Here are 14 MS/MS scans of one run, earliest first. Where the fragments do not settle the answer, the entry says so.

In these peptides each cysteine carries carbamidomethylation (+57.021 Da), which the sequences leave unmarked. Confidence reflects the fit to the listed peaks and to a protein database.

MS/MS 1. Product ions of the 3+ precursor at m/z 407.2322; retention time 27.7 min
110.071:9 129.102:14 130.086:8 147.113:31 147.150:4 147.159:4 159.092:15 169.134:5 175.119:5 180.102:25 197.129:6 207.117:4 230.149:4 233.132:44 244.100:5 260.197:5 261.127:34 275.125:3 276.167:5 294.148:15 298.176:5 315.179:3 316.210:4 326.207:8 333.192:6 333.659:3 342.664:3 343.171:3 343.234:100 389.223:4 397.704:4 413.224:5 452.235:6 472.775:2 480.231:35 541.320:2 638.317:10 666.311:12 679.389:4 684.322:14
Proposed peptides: no confident match

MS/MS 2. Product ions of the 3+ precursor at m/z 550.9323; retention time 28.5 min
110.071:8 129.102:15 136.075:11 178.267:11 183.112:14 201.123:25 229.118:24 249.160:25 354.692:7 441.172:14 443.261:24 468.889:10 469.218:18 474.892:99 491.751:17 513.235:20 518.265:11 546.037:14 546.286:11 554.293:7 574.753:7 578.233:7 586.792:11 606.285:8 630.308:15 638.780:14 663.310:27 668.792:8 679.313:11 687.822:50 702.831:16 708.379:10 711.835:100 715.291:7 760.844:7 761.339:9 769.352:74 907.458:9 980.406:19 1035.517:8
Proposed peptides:
1) LDPNNDHHHQPAQK 90%
Fragment ions: y12++ (711.835), y12+++ (474.892), y13++ (769.352), y11++ (663.310), a2 (201.123), y4 (443.261), b2 (229.118), y13+++ (513.235), y8++ (491.751), y12-H2O++ (702.831), y1-H2O (129.102), int DPNN (441.172), y6 (708.379), y10++ (606.285), Imm-H (110.071), int PNNDHH (715.291), y5-NH3 (554.293), y6++ (354.692), int PNNDH (578.233)

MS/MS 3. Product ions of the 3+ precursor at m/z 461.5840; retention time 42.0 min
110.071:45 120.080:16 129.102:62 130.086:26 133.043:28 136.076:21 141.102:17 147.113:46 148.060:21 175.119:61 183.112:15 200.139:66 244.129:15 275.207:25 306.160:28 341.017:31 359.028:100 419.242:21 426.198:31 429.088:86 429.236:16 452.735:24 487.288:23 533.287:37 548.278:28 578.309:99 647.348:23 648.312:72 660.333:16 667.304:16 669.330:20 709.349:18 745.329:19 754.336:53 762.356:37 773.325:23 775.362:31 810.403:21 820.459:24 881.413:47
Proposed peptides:
1) NLSDRVPNPDKK 90%
Fragment ions: y10++ (578.309), a2 (200.139), y1-H2O (129.102), y1 (147.113), y1-NH3 (130.086), y2 (275.207), y4 (487.288)

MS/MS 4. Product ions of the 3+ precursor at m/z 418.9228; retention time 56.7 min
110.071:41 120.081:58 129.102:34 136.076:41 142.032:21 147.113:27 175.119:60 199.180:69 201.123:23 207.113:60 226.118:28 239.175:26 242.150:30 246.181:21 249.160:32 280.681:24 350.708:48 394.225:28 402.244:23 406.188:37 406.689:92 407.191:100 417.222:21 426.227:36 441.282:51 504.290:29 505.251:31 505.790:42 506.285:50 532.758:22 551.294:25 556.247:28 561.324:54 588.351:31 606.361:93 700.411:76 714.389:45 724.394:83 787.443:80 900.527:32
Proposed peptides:
1) QILIGVAYLHK 45%
2) anything else 55%
Fragment ions: y7 (787.443), Imm-H (110.071), Imm-Y (136.076), y1-H2O (129.102), y8 (900.527), b2 (242.150), y7++ (394.225), y1 (147.113)

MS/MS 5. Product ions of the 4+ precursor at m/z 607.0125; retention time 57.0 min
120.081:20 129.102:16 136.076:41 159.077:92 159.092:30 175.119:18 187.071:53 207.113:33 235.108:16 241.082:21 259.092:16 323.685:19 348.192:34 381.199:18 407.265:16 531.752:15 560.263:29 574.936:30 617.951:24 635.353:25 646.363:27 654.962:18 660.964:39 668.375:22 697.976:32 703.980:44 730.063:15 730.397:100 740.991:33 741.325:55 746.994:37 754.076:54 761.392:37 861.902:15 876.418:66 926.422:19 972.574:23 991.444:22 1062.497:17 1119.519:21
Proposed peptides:
1) DAEEEEGRDQFGWDDTQNKR 99%
Fragment ions: a2 (159.077), y7 (876.418), b2 (187.071), y17+++ (703.980), y16+++ (660.964), y18+++ (746.994), y6 (761.392), Imm-W (159.092), y14+++ (574.936), y9++ (560.263), y5 (646.363), y15+++ (617.951), int EE-H2O (241.082), y9 (1119.519), Imm-F (120.081), y5++ (323.685), y15++ (926.422), y6++ (381.199), y1 (175.119), y8 (1062.497), int EE (259.092), y14++ (861.902), y8++ (531.752)

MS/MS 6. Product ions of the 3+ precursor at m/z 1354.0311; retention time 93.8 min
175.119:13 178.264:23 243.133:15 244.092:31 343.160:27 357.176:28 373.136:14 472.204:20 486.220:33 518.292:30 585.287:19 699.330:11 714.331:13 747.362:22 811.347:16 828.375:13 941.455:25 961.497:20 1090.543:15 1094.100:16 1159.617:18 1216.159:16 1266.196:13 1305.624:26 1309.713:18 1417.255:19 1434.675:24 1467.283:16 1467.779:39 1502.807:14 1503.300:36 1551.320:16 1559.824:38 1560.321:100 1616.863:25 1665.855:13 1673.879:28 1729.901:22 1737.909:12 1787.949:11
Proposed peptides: not identified

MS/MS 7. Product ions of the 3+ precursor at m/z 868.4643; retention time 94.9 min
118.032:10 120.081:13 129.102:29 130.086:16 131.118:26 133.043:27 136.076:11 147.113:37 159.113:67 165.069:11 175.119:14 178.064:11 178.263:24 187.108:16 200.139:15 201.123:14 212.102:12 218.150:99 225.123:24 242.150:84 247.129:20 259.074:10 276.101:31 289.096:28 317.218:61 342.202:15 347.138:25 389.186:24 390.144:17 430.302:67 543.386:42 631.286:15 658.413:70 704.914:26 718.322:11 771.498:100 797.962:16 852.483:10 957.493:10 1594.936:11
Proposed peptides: no confident match

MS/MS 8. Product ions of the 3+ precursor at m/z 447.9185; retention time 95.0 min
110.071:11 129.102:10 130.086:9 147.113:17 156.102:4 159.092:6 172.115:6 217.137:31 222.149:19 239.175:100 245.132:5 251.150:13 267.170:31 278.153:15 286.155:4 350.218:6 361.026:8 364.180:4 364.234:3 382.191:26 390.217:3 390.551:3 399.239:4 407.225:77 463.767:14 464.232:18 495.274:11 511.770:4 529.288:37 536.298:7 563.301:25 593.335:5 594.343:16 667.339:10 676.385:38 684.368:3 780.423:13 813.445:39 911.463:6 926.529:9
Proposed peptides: no peptide assigned

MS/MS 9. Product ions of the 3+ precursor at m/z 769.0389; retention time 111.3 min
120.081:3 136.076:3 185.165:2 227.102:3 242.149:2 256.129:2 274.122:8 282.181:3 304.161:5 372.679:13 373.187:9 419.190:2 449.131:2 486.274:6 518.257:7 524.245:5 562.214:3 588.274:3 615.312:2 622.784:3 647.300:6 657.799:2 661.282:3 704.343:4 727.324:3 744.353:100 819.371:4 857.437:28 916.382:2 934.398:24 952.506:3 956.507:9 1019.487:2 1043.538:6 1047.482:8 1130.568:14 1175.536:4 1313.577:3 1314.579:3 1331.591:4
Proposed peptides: unassigned

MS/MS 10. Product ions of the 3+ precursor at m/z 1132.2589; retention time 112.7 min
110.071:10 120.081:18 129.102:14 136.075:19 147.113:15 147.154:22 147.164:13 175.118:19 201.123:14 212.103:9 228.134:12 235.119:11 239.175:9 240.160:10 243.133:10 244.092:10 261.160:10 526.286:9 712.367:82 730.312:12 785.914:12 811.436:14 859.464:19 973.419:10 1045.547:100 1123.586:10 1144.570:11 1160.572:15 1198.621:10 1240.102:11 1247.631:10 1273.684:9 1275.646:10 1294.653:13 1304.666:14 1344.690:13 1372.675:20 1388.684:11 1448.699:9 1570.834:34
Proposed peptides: unknown

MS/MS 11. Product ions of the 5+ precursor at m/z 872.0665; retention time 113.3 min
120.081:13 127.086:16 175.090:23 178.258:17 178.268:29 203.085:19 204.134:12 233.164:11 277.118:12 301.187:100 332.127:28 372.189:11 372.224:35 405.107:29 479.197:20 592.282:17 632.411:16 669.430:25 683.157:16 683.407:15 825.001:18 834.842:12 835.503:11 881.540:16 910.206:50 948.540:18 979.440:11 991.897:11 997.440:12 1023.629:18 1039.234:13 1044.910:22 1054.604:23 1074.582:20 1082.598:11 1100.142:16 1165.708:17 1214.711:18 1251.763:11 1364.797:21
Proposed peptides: unidentified

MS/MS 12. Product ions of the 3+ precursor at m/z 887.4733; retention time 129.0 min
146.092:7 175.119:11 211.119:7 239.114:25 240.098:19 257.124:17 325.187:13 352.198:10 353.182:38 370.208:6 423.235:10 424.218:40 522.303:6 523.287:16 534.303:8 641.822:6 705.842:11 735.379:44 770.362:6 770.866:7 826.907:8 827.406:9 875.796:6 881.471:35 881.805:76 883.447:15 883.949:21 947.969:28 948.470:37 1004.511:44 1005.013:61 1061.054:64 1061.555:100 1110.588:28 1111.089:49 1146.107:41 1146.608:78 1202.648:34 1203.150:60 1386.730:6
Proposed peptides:
1) QQIAVLIELLEERFQDSNPYVR 99%
Fragment ions: y17++ iso1 (1061.555), y19++ iso1 (1146.608), p-NH3+++ (881.805), y17++ (1061.054), y16++ iso1 (1005.013), y20++ iso1 (1203.150), y18++ iso1 (1111.089), y6 (735.379), y16++ (1004.511), y19++ (1146.107), b4-NH3 (424.218), b3-NH3 (353.182), y15++ iso1 (948.470), p-H2O+++ (881.471), y20++ (1202.648), y18++ (1110.588), y15++ (947.969), b2-H2O (239.114), y14++ iso1 (883.949), b2-NH3 (240.098), b2 (257.124), b5-NH3 (523.287), y14++ (883.447), y1 (175.119), y11++ (705.842), b4-H2O (423.235), b3-H2O (352.198), y13++ iso1 (827.406), y13++ (826.907), y4 (534.303), y12++ iso1 (770.866), b5-H2O (522.303), y12++ (770.362), b3 (370.208)

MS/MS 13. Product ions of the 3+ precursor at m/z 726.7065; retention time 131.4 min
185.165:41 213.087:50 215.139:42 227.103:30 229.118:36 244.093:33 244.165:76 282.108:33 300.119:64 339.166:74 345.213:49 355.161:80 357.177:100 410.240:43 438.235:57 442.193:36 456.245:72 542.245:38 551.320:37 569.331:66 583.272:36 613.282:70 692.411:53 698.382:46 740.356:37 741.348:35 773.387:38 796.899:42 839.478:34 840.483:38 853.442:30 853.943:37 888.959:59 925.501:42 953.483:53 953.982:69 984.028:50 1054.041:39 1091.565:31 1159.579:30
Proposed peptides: no confident match
Some peaks fit a peptide that may have been co-isolated: ELNVIIDQLAVSPEQIDASPDSLEALIDLCHDFPHLTPK [z=6] - y2 (244.165), y3 (345.213), b3 (357.177), b4 (456.245), b5 (569.331), y6 (692.411), y7 (839.478), b8 (925.501), y9 (1091.565)

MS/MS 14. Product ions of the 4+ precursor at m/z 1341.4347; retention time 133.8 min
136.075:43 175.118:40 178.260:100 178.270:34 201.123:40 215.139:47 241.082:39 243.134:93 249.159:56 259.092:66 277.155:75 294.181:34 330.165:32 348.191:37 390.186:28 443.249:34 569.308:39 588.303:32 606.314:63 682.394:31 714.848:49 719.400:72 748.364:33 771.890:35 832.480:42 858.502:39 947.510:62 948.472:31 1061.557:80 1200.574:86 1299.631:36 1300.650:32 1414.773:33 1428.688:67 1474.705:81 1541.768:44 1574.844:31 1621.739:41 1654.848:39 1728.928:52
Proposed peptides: no confident match

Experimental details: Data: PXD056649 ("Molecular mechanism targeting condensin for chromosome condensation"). Source species: Saccharomyces cerevisiae. Crosslinking mass spectrometry of recombinant budding yeast proteins to map how the shugoshin Sgo1 binds the condensin subunit Ycg1. Full-length Sgo1 with the condensin holo-complex, and an Sgo1 fragment (350-590) with a Ycg1-Brn1 subcomplex, were crosslinked with BS3 or EDC and the crosslinked bands were digested and analysed. Sample details: material: recombinant full-length Sgo1 with condensin holo-complex; treatment: BS3 crosslinking; extract: gel band, GluC then trypsin digest. The digestion used trypsin. Data were collected on Orbitrap Fusion Lumos.